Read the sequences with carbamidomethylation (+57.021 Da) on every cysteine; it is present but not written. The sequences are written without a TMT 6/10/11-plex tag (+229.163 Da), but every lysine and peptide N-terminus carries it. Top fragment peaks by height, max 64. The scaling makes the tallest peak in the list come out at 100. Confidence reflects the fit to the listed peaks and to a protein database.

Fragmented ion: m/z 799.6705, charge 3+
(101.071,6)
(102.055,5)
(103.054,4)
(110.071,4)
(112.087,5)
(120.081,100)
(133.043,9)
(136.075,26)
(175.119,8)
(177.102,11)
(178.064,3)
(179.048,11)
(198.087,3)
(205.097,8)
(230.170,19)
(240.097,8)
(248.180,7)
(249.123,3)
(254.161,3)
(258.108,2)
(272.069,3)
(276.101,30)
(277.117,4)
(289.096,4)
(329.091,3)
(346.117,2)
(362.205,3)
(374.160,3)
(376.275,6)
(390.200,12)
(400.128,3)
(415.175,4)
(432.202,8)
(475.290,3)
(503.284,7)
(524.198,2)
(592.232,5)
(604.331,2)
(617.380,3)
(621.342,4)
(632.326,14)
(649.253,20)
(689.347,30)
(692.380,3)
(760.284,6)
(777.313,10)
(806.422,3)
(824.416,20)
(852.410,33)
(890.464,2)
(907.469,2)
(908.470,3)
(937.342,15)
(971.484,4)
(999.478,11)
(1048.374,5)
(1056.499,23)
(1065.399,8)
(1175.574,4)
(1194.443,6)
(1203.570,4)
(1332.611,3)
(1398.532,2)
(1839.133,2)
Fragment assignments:
179.048  y1+
276.101  y2+
432.202  y3+
592.232  y4+
649.253  y5+
777.313  y6+
937.342  y7+
1065.399  y8+
1194.443  y9+
1398.532  y11+
390.200  b1+
503.284  b2+
632.326  b3+
689.347  b4+
852.410  b5+
999.478  b6+
1056.499  b7+
1203.570  b8+
1332.611  b9+
415.175  y3-NH3+
760.284  y6-NH3+
1048.374  y8-NH3+
362.205  a1+
475.290  a2+
604.331  a3+
824.416  a5+
971.484  a6+
1175.574  a8+
177.102  int FG-CO
205.097  int FG
240.097  int EQ-H2O
249.123  int FE-CO
254.161  int RP
258.108  int EQ
277.117  int FE
289.096  int QC
346.117  int CQG
374.160  int GCR
101.071  Q immonium
102.055  E immonium
112.087  R-NH3 immonium
120.081  F immonium
133.043  C(cam) immonium
136.075  Y immonium
230.170  whole tag
Peptide call: CLEGYFGFEQCQGCRPC
Confidence: very strong, 99%
Chemical formula: C98[13C]4H150N27[15N]O31S4 | Calculated monoisotopic mass: 2396.0009 Da | Precursor mass error: -4.7 ppm | Explained intensity: 88% | Bonds covered: 16 of 16 | Peptide ends: one end was not made by the enzyme

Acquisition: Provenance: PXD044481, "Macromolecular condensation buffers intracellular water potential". Sample source (organism): Mus musculus. Recorded for this sample: material: primary lung fibroblasts; tmt channels: control, hypoosmotic, hyperosmotic, low temperature, high temperature (duplicates) mixed in one run. The protein sample was treated with trypsin for digestion. Which instrument and fragmentation? Q Exactive and HCD.